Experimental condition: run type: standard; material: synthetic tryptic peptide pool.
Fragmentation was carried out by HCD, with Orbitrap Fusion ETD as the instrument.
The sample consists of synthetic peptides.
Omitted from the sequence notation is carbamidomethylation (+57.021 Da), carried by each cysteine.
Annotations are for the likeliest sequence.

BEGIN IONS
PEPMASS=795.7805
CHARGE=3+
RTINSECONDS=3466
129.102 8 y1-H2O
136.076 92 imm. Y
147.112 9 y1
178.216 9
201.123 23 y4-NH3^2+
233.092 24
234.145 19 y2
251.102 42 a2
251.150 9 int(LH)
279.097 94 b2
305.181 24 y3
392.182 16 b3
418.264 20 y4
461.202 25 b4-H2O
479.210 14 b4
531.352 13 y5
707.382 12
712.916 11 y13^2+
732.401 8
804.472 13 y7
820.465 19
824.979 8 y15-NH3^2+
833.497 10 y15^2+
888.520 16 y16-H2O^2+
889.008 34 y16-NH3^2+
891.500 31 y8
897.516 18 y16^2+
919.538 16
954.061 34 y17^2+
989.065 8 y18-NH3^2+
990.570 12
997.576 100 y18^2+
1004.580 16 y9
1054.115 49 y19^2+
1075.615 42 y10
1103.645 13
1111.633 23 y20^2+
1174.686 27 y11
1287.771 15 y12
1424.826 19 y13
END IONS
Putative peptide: YDISIQQLHLVALSCLLLASK
Confidence: 99%
Intensity explained: 89%
Bonds covered: 18 of 20
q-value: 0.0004
Measured neutral mass: 2384.320 Da
Order not shown by the fragments: Q7-L8, C15-L16